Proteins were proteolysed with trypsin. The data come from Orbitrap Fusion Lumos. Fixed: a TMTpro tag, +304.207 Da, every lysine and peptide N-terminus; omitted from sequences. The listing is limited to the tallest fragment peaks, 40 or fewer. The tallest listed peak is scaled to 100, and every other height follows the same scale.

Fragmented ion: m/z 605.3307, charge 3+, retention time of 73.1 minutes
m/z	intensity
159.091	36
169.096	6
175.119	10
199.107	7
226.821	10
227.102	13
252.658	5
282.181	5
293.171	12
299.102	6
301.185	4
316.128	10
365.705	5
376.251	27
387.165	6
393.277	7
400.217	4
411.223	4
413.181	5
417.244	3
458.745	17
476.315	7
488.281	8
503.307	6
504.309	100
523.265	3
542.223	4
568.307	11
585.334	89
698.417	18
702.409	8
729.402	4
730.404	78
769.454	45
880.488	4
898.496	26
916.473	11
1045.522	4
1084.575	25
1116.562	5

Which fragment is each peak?
m/z 175.12: y1
m/z 417.24: y3
m/z 488.28: y4
m/z 585.33: y5
m/z 293.17: y5++
m/z 698.42: y6
m/z 769.45: y7
m/z 898.50: y8
m/z 1084.58: y9
m/z 376.25: b1
m/z 504.31: b2
m/z 730.40: b4
m/z 1045.52: b6
m/z 1116.56: b7
m/z 400.22: y3-NH3
m/z 568.31: y5-NH3
m/z 880.49: y8-H2O
m/z 476.32: a2
m/z 702.41: a4
m/z 169.10: internal-PA
m/z 199.11: internal-PE-CO
m/z 227.10: internal-PE
m/z 282.18: internal-ALP
m/z 316.13: internal-EW
m/z 387.17: internal-WEA
m/z 411.22: internal-EALP
m/z 413.18: internal-PEW
m/z 542.22: internal-PEWE
m/z 159.09: imm W

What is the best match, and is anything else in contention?
AQPEWEALPAIER
Assignment confidence: 99%